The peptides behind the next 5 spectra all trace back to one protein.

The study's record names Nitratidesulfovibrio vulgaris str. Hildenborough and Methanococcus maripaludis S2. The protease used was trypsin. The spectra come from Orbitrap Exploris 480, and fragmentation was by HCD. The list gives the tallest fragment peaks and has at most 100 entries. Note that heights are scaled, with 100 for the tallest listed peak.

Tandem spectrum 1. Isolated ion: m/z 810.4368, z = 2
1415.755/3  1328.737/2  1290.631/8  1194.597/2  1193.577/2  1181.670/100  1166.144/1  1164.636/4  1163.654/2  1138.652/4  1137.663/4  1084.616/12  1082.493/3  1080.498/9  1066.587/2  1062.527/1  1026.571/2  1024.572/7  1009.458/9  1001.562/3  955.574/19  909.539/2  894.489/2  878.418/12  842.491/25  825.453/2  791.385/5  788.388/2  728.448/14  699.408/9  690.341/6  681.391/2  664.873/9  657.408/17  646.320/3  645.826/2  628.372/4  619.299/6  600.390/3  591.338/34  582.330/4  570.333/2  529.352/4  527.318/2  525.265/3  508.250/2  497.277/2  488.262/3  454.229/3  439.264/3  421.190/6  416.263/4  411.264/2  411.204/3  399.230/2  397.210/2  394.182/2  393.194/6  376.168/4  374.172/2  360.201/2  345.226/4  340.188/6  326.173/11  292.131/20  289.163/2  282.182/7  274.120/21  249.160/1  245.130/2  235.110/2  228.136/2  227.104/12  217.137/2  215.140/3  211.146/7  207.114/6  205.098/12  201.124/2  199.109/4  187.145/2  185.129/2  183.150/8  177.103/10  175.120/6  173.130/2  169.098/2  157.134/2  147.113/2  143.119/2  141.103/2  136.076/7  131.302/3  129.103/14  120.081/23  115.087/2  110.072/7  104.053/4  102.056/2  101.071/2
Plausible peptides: {"GFSFPELNAGALAGLR": "high, 99%"}
Fragment annotation:
  1181.67 y12+
  591.34 y12++
  842.49 y9+
  120.08 imm F
  274.12 b3-H2O+
  292.13 b3+
  955.57 y10+
  657.41 y7+
  728.45 y8+
  205.10 b2+
  227.10 PE internal
  1084.62 y11+
  177.10 a2+
  664.87 y13++
  175.12 y1+
  207.11 FS-CO internal
  421.19 b4-H2O+
  340.19 PEL internal
  199.11 PE-CO internal
  582.33 y12-H2O++
  1164.64 y12-NH3+
  529.35 y5+
  416.26 y4+
  345.23 y3+
  454.23 PELN internal
  600.39 y6+
  157.13 AL-CO internal
  1328.74 y13+
  245.13 FP internal
  102.06 imm E
  217.14 FP-CO internal
  235.11 FS internal
  1163.65 y12-H2O+
  374.17 FPE internal
  228.14 LN internal
  185.13 AL internal

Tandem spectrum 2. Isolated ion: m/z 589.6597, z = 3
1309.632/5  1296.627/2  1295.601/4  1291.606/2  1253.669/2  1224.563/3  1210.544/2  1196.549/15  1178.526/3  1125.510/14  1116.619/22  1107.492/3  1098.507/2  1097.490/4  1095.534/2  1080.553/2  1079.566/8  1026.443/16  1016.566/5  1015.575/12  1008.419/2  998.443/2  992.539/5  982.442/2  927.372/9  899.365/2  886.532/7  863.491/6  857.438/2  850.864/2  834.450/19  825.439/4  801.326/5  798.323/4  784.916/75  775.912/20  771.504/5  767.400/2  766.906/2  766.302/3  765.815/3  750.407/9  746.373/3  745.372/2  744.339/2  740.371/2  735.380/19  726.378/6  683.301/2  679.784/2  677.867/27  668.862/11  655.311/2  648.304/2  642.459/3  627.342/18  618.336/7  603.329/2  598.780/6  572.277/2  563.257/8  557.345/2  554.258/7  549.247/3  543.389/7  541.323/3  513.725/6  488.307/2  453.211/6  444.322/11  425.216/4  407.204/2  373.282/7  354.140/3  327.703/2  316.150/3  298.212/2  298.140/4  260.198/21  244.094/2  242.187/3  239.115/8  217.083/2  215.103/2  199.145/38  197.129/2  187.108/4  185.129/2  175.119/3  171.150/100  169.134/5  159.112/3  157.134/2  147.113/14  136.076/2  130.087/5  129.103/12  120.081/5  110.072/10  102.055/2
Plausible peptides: {"VVVDTHTEDEVVAILK": "high, 99%"}
Fragment annotation:
  171.15 a2+
  784.92 y14++
  199.15 b2+
  677.87 y12++
  1116.62 y10+
  260.20 y2+
  775.91 y14-H2O++
  834.45 y15++
  735.38 y13++
  627.34 y11++
  147.11 y1+
  1125.51 b10+
  129.10 y1-H2O+
  1015.58 y9+
  668.86 y12-H2O++
  444.32 y4+
  110.07 imm H
  563.26 b10++
  239.12 TH internal
  373.28 y3+
  543.39 y5+
  554.26 b10-H2O++
  618.34 y11-H2O++
  886.53 y8+
  453.21 VDTH internal
  726.38 y13-H2O++
  130.09 y1-NH3+
  771.50 y7+
  825.44 y15-H2O++
  242.19 y2-H2O+
  642.46 y6+
  354.14 DTH internal
  1107.49 b10-H2O+
  102.06 imm E
  1253.67 y11+
  215.10 VD internal
  217.08 DT internal
  157.13 AI-CO internal
  185.13 AI internal
  298.21 b3+
Apparently also in the isolation window: VSEIFDVELK [z=2] - b2+ 187.11, b3+ 316.15, y4+ 488.31, y6+ 750.41, y7+ 863.49, y8+ 992.54, y9+ 1079.57

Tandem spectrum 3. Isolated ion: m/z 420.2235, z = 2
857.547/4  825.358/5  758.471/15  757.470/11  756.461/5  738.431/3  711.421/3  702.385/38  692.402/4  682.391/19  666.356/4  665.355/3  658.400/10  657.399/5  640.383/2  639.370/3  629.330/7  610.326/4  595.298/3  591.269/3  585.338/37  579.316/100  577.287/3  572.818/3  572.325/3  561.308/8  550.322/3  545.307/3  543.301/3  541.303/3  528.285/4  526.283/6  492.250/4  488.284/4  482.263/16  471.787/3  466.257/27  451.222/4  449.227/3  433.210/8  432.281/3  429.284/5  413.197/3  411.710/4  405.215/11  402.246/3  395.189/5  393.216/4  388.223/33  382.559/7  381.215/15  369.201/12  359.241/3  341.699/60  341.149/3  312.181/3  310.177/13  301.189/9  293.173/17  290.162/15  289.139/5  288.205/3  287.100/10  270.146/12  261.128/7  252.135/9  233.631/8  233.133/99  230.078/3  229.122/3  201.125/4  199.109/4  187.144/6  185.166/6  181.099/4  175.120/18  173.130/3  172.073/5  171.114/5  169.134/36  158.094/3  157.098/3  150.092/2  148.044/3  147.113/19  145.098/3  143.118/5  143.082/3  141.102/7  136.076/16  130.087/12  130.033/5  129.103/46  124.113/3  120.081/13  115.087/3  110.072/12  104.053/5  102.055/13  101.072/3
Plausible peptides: {"M(+15.99)LPTAYK": "high, 99%"}
Fragment annotation:
  579.32 y5+
  233.13 a2+
  129.10 y1-H2O+
  388.22 precursor-CH4SO++
  147.11 y1+
  136.08 imm Y
  482.26 y4+
  290.16 y5++
  381.22 y3+
  310.18 y2+
  270.15 PTA internal
  130.09 y1-NH3+
  252.14 PTA-H2O internal
  433.21 PTAY internal
  561.31 y5-H2O+
  629.33 b6-CH4SO+
  261.13 b2+
  104.05 imm M
  692.40 y6+
  411.71 precursor-NH3++
Apparently also in the isolation window: IGNDVVEVKGPK [z=3] - b2+ 171.11, y3+ 301.19, y4+ 429.28, y6+ 657.40, y7+ 756.46

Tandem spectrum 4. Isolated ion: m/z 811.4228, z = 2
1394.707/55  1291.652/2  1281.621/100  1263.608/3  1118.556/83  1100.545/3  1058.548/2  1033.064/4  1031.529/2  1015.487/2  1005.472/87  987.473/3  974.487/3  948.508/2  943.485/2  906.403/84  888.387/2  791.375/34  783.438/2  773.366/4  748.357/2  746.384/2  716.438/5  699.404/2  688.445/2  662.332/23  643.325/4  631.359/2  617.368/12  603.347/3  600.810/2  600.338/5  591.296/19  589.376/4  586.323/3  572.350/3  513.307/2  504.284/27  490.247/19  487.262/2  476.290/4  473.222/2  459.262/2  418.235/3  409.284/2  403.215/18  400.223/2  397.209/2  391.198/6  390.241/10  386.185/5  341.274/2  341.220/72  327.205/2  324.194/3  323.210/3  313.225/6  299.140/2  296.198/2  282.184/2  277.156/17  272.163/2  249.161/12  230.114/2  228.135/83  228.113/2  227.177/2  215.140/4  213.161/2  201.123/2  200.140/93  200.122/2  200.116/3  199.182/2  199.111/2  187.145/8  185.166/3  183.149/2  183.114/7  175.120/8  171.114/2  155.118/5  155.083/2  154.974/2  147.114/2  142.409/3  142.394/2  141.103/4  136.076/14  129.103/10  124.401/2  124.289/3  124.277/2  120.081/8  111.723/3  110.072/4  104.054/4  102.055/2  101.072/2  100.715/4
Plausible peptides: {"NILYLVDEATSPMR": "high, 99%"}
Fragment annotation:
  1281.62 y11+
  200.14 a2+
  1005.47 y9+
  906.40 y8+
  1118.56 y10+
  228.14 b2+
  341.22 b3+
  1394.71 y12+
  791.38 y7+
  504.28 b4+
  662.33 y6+
  490.25 y4+
  591.30 y5+
  403.22 y3+
  277.16 LY internal
  136.08 imm Y
  249.16 LY-CO internal
  617.37 b5+
  390.24 ILY internal
  175.12 y1+
  313.23 a3+
  386.19 y3-NH3+
  600.34 b5-NH3+
  716.44 b6+
  476.29 a4+
  589.38 a5+
  104.05 imm M
  773.37 y7-H2O+
  185.17 LV-CO internal
  323.21 b3-H2O+
  1100.55 y10-H2O+
  324.19 b3-NH3+
  1263.61 y11-H2O+
  213.16 LV internal
  487.26 b4-NH3+
  102.06 imm E
  943.49 b8-NH3+
  227.18 IL internal
  199.18 IL-CO internal
  888.39 y8-H2O+
  473.22 y4-NH3+
  688.45 a6+

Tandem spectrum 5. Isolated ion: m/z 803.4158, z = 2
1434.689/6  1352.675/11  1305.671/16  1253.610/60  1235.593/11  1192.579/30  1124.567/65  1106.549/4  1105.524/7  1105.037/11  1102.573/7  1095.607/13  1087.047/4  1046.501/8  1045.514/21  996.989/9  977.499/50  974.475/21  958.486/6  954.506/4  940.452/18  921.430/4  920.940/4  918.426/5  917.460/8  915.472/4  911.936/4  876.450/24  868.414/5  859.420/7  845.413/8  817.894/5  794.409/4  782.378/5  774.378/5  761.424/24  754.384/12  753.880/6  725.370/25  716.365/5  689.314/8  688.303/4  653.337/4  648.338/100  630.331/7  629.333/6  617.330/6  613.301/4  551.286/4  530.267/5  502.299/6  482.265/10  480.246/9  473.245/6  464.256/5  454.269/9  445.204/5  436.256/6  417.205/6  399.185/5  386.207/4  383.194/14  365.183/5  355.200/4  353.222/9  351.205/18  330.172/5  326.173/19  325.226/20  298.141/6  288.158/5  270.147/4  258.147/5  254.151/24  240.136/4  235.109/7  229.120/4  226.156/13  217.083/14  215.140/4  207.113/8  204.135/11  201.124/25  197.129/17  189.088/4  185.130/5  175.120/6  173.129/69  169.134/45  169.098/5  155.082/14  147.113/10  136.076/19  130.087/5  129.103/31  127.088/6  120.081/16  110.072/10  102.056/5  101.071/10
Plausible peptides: {"VGPVEFTDIPAEFGK": "high, 99%"}
Fragment annotation:
  648.34 y6+
  1124.57 y10+
  1253.61 y11+
  977.50 y9+
  169.13 PV-CO internal
  129.10 a2+
  725.37 y13++
  254.15 b3+
  876.45 y8+
  761.42 y7+
  325.23 a4+
  326.17 PVE internal
  351.21 y3+
  197.13 PV internal
  120.08 imm F
  217.08 TD internal
  383.19 GPVE internal
  155.08 GP internal
  226.16 a3+
  204.14 y2+
  1352.68 y12+
  1235.59 y11-H2O+
  147.11 y1+
  482.27 b5+
  480.25 y4+
  454.27 a5+
  353.22 b4+
  845.41 b8+
  689.31 PVEFTD internal
  630.33 y6-H2O+
  859.42 y8-NH3+
  127.09 GP-CO internal
  958.49 b9+
  753.88 y14++
  298.14 PAE internal
  629.33 b6+
  473.25 PVEF internal
  130.09 y1-NH3+
  716.37 y13-H2O++
  464.26 b5-H2O+
  102.06 imm E
  169.10 PA internal
  1106.55 y10-H2O+
  189.09 TD-CO internal
  794.41 precursor-H2O++
  551.29 y5+
  229.12 VE internal
Apparently also in the isolation window: TVSELGSTAEEIFAGYHDVQQK [z=3] - b2+ 201.12, b3+ 288.16, y4+ 502.30, y5+ 617.33, y6+ 754.38, y8+ 974.48, y9+ 1045.51, y10+ 1192.58, y11+ 1305.67

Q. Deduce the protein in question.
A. D-lactate dehydrogenase (cytochrome) (DVU_0253, Q72FG1, Nitratidesulfovibrio vulgaris).

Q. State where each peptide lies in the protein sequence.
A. MLPTAYK (1-7), VVVDTHTEDEVVAILK (45-60), VGPVEFTDIPAEFGK (359-373), GFSFPELNAGALAGLR (883-898), NILYLVDEATSPMR (928-941).

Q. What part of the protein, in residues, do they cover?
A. The protein has 941 residues and they cover 68 of them (7%).